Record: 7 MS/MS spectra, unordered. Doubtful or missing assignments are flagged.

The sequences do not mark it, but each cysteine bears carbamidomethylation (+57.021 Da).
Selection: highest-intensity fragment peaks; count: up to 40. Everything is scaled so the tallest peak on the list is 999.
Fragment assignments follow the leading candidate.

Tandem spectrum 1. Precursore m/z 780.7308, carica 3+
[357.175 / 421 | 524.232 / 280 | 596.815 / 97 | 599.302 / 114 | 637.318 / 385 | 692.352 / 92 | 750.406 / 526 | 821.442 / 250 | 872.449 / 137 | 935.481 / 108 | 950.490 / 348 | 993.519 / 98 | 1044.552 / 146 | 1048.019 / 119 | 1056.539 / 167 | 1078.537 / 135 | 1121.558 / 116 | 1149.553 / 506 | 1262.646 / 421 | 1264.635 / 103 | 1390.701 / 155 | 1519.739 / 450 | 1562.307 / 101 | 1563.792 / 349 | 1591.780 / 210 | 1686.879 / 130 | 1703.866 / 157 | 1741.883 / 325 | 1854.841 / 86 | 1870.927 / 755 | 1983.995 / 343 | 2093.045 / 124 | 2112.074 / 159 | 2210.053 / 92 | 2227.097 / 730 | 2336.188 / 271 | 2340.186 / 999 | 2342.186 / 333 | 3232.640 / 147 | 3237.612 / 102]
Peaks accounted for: none
Best hit: none found
Observed mass: 2339.171 Da

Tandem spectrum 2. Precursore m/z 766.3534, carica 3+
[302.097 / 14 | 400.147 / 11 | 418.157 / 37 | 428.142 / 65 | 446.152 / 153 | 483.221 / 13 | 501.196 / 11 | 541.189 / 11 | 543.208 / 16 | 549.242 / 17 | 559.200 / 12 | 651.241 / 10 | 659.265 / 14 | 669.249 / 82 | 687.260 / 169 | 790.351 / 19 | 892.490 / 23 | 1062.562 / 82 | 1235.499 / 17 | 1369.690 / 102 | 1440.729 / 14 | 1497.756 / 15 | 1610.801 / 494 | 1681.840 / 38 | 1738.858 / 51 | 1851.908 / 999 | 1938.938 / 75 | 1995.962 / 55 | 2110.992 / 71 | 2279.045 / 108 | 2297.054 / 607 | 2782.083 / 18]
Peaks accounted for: none
Best hit: unknown
Observed mass: 2296.038 Da

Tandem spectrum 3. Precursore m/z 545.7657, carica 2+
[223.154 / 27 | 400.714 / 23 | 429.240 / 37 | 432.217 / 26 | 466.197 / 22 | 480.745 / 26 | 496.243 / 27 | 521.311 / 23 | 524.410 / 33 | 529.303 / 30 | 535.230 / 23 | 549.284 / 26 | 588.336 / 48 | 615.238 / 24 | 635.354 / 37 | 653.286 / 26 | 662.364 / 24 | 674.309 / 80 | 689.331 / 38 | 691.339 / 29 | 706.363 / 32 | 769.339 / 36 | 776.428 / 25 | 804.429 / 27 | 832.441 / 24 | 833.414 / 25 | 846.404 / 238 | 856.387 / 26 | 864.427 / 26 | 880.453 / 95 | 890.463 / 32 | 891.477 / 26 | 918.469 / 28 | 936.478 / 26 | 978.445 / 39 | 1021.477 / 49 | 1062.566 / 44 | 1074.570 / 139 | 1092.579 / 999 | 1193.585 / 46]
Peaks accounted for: 674.309 y5, 846.404 y7
Best hit: LMTAYNSYK (confidence 50%); else other (confidence 50%)
Observed mass: 1089.517 Da

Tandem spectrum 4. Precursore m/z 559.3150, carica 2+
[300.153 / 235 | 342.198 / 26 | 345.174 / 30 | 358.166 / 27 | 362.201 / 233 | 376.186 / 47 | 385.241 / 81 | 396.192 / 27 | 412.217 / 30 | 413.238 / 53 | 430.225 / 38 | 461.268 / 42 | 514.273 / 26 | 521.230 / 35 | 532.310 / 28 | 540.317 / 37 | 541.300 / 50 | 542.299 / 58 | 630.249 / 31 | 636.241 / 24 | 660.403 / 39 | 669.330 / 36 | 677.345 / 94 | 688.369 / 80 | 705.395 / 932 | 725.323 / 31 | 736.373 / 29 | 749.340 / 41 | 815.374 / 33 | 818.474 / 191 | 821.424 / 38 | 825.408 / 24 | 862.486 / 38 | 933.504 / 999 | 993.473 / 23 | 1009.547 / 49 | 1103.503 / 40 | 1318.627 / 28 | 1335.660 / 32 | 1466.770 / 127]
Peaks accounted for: none
Best hit: none found
Observed mass: 1116.615 Da

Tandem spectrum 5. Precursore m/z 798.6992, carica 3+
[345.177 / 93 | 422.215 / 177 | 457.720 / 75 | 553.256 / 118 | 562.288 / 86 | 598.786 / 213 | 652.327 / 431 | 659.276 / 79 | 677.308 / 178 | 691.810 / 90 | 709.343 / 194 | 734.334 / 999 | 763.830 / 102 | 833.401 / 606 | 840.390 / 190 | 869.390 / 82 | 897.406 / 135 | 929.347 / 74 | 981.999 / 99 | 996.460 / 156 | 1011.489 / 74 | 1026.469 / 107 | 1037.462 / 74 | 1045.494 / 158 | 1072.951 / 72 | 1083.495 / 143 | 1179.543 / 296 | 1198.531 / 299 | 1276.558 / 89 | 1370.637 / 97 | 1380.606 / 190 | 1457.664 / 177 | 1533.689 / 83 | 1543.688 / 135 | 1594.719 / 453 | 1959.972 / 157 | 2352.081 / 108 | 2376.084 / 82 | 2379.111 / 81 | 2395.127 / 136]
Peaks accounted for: none
Best hit: no confident match
Observed mass: 2393.076 Da

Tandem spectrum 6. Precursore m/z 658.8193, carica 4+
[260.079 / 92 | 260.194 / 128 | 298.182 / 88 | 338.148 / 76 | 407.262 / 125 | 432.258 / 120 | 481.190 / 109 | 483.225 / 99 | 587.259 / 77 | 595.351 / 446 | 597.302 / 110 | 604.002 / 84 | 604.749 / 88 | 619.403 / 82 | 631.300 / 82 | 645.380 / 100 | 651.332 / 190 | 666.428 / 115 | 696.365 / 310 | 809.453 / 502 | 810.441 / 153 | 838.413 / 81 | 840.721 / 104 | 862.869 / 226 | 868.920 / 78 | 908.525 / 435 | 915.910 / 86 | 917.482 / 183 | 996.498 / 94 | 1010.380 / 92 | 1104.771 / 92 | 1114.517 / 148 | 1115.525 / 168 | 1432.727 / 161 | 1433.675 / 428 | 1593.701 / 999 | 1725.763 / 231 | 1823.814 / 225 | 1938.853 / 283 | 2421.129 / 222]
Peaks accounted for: none
Best hit: unassigned
Observed mass: 2631.248 Da

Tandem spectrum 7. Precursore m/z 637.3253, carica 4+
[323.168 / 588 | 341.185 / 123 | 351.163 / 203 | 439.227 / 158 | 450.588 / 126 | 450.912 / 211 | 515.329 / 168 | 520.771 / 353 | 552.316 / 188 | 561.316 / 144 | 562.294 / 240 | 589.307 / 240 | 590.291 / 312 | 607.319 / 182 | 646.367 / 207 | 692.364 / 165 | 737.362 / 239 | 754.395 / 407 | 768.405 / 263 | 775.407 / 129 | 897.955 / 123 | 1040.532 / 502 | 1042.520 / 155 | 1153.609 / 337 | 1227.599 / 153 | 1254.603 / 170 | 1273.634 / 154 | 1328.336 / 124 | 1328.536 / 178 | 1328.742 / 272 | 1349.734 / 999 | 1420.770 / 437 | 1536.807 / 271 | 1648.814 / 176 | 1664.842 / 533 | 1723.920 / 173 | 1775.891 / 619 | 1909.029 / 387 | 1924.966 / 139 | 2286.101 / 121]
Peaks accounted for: none
Best hit: unknown
Observed mass: 2545.272 Da

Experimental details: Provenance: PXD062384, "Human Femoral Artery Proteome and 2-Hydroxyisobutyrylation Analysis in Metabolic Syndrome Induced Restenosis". The sample comes from Homo sapiens. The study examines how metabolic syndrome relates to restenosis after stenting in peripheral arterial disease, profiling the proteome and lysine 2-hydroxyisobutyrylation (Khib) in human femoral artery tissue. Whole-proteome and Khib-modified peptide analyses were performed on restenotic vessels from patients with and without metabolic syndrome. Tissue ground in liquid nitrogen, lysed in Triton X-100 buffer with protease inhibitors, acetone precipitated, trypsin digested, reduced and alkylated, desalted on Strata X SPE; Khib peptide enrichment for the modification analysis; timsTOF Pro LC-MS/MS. Enzymatic digestion was performed using trypsin. Instrument | timsTOF Pro. Fragment peaks have been charge-reduced to 1+ wherever their charge could be determined.